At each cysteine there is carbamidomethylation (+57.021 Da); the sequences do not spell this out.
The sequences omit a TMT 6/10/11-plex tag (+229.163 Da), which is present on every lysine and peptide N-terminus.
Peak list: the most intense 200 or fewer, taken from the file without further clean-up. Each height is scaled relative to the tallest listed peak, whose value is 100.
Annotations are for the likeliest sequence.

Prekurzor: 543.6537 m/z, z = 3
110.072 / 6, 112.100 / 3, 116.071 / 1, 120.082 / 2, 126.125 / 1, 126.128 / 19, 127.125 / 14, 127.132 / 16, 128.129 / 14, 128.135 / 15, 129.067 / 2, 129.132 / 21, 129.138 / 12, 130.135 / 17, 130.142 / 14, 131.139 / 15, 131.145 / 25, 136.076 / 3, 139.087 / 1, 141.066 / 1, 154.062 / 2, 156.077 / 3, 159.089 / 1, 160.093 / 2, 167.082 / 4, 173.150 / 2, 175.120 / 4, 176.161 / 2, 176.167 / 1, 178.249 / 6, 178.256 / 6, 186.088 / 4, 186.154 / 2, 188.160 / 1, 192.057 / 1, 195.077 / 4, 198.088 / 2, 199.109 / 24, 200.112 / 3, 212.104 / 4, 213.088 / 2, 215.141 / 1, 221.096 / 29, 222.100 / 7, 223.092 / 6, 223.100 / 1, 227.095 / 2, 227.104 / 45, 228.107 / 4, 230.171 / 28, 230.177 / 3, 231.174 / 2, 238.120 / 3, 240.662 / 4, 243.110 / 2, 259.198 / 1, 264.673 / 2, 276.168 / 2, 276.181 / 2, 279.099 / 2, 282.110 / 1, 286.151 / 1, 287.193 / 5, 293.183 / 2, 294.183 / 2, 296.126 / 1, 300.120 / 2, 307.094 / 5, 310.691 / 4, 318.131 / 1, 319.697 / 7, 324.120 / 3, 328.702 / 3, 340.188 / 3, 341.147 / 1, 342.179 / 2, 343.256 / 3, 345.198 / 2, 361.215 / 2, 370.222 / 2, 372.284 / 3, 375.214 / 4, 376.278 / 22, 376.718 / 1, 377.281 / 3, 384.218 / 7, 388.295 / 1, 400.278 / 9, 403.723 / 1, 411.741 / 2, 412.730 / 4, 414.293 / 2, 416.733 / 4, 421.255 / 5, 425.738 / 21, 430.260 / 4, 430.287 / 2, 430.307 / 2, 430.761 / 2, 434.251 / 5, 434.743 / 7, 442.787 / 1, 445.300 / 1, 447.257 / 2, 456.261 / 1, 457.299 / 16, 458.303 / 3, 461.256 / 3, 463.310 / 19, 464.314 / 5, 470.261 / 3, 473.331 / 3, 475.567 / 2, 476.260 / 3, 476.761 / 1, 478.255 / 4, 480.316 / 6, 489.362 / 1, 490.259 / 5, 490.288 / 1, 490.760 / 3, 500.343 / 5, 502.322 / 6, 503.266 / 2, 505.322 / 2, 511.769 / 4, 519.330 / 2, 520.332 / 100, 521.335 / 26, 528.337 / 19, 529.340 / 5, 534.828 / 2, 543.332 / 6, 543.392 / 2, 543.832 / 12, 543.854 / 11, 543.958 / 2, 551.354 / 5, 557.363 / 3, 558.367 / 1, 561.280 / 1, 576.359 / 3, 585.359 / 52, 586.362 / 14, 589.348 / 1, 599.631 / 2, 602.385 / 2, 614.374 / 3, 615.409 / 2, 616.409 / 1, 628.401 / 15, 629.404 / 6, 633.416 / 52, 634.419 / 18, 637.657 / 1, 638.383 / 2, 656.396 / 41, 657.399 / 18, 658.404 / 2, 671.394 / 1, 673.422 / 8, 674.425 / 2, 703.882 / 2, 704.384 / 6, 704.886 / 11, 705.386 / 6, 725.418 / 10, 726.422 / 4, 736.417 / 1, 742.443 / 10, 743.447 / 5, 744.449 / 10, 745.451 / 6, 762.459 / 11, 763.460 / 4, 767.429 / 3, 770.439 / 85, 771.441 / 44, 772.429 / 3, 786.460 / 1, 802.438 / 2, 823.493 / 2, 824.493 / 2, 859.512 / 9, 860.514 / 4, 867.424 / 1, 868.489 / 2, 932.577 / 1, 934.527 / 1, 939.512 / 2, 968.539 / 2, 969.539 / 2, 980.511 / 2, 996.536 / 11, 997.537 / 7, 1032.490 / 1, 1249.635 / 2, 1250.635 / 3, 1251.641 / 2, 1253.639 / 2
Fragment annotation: 126.125 (tag reporter), 126.128 (tag reporter), 127.125 (tag reporter), 127.132 (tag reporter), 128.129 (tag reporter), 128.135 (tag reporter), 129.067 (int GA), 129.132 (tag reporter), 129.138 (tag reporter), 130.135 (tag reporter), 130.142 (tag reporter), 131.139 (tag reporter), 131.145 (tag reporter), 186.088 (int AN), 199.109 (int PE-CO), 200.112 (int PE-CO 13C), 212.104 (int NP), 227.104 (int PE), 228.107 (int PE 13C), 230.171 (tag ion), 231.174 (tag ion 13C), 243.110 (int GAN), 259.198 (a1+), 287.193 (b1+), 340.188 (int PEI), 341.147 (int NPE), 372.284 (a2+), 376.278 (y1+), 377.281 (y1+ 13C), 400.278 (b2+), 421.255 (y6-H2O++), 430.260 (y6++), 430.761 (y6++ 13C), 445.300 (y2-H2O+), 457.299 (b3+), 458.303 (b3+ 13C), 463.310 (y2+), 464.314 (y2+ 13C), 500.343 (a4+), 502.322 (y3-H2O+), 520.332 (y3+), 521.335 (y3+ 13C), 528.337 (b4+), 529.340 (b4+ 13C), 557.363 (a5+), 558.367 (a5+ 13C), 585.359 (b5+), 586.362 (b5+ 13C), 615.409 (y4-H2O+), 616.409 (y4-H2O+ 13C), 628.401 (a6+), 629.404 (a6+ 13C), 633.416 (y4+), 634.419 (y4+ 13C), 638.383 (b6-H2O+), 656.396 (b6+), 657.399 (b6+ 13C), 658.404 (b6+ 13C2), 742.443 (a7+), 743.447 (a7+ 13C), 744.449 (y5-H2O+), 745.451 (y5-H2O+ 13C), 762.459 (y5+), 763.460 (y5+ 13C), 770.439 (b7+), 771.441 (b7+ 13C), 859.512 (y6+), 860.514 (y6+ 13C), 968.539 (a9+), 969.539 (a9+ 13C), 996.536 (b9+), 997.537 (b9+ 13C)
Candidate: GLGAGANPEIGSK
Assignment confidence: almost certain, 99%
PTMs: only the fixed ones
Molecular formula: C65[13C]8H123N17[15N]2O22
Precursor mass error: +5.7 ppm
Bonds covered: 12 of 12
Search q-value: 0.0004
From protein: Cell division protein FtsZ (ftsZ, B8FT51)
Location: 68-80
Protein's organism: Desulfitobacterium hafniense
Observed mass: 1627.939 Da

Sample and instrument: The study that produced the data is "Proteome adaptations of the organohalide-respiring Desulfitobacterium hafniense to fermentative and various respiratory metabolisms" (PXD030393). Sample from Desulfitobacterium hafniense DCB-2. Desulfitobacterium hafniense strain DCB-2 was grown in six conditions (pyruvate fermentation and five respiratory combinations of electron donors: pyruvate, lactate, H2; and acceptors: fumarate, the organohalide 3-chloro-4-hydroxyphenylacetate) to identify proteins linked to each energy metabolism. Triplicate cultures (18 samples) were split over two TMT10plex sets with a pooled bridge channel, each set fractionated into 12 OFF-Gel fractions. Sample conditions: strain: DCB-2; material: cells; extract: OFF-Gel peptide fraction; fraction: 04. Proteolysis was carried out with trypsin. Instrument used: Orbitrap Fusion Lumos. Fragmentation used: HCD.